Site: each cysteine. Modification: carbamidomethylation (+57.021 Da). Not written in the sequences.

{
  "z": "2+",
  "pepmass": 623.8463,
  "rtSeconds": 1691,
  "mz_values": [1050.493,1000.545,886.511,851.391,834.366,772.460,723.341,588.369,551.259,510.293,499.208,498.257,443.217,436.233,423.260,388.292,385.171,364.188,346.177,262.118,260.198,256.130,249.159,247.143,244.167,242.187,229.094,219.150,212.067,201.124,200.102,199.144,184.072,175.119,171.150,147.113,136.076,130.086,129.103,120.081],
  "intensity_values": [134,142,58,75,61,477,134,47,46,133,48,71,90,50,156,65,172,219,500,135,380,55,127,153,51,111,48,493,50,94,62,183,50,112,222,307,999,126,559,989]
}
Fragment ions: y1 at 147.113, y3 at 388.292, y5 at 588.369, y7 at 772.460, y8 at 886.511, y9 at 1000.545, b2 at 247.143, y1-H2O at 129.103, y1-NH3 at 130.086, a2 at 219.150, int. PSA at 256.130, int. PSAE at 385.171, int. PSAEL at 498.257, imm(F) at 120.081
What it could be:
1) VFNNPSAELKK	0.95
PTMs: none
Molecular formula: C56H91N15O17
Theoretical neutral mass: 1245.6717 Da
Explained intensity: 47%
Order not shown by the fragments: V1-F2, P5-S6, A7-E8, L9-K10

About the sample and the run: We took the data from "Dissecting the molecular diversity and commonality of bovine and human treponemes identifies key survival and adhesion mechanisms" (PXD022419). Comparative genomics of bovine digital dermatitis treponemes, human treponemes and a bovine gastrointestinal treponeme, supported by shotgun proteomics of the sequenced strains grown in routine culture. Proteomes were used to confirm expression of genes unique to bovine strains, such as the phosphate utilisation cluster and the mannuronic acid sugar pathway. Sample details: material: cell pellet. Proteins were subjected to digestion with trypsin. Tandem mass spectra were obtained on Q Exactive.